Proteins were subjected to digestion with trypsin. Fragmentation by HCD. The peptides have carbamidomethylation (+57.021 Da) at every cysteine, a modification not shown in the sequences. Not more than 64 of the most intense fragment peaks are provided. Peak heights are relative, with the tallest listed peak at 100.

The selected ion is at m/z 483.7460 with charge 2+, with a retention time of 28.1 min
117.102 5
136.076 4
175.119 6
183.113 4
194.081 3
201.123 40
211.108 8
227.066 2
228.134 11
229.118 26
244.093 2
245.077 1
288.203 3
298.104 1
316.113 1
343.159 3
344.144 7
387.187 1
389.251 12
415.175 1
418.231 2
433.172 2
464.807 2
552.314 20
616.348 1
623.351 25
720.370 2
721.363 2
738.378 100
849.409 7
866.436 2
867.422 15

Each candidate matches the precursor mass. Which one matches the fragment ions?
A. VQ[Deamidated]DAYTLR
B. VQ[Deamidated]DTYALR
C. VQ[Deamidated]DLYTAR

Option A: VQ[Deamidated]DAYTLR.

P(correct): 99%
Annotation: 175.12: y1, 288.20: y2, 389.25: y3, 552.31: y4, 623.35: y5, 738.38: y6, 867.42: y7, 229.12: b2, 344.14: b3, 720.37: y6-H2O, 849.41: y7-H2O, 211.11: b2-H2O, 201.12: a2, 245.08: internal-Q[Deamidated]D, 316.11: internal-Q[Deamidated]DA, 136.08: Y immonium